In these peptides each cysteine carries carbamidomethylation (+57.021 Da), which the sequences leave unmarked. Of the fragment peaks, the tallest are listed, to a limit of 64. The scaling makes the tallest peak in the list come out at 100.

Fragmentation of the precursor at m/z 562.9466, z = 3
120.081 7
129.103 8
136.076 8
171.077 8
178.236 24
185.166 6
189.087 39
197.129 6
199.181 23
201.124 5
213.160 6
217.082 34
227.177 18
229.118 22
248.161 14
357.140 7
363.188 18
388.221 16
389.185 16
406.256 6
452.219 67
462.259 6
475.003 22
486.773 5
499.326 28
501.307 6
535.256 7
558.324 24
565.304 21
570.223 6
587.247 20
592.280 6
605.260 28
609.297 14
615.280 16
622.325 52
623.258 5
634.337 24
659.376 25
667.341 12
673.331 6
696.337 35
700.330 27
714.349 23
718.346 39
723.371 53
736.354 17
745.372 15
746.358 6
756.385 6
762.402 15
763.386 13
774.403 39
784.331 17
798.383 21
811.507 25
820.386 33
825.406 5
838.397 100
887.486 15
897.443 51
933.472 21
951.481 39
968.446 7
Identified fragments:
248.16  y2 +TK
452.22  y4 +GM(+15.99)
565.30  y5 +I
622.33  y6 +G
723.37  y7 +T
838.40  y8 +D
951.48  y9 +I
217.08  b2 +SE
736.35  b7
129.10  y1-H2O
388.22  y4-CH4SO
501.31  y5-CH4SO
558.32  y6-CH4SO
659.38  y7-CH4SO
774.40  y8-CH4SO
820.39  y8-H2O
887.49  y9-CH4SO
933.47  y9-H2O
357.14  b4-H2O
605.26  b6-H2O
718.35  b7-H2O
189.09  a2
199.18  II-CO internal
201.12  ID-CO internal
227.18  II internal
229.12  ID internal
120.08  immonium F
Proposed peptide: SEGTFTIIDTGIGM(+15.99)TK
Est. probability: 99%
Molecular formula: C72H119N17O27S; Precursor error: -0.1 ppm; Explained intensity: 59%; Backbone bonds with an ion: 8 of 15; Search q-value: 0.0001; Organism: Trichoplusia ni; Stretches of unproven order: S1-E2, G3-I7, G13-M14, T15-K16

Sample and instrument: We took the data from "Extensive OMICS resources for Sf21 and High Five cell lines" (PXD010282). The study covers Spodoptera frugiperda and Trichoplusia ni. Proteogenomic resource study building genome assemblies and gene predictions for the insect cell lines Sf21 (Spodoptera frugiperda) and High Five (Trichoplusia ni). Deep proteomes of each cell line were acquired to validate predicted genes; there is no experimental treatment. Cleaved with trypsin. Multiply charged fragments may be listed at their singly charged m/z, since the data were charge-deconvoluted.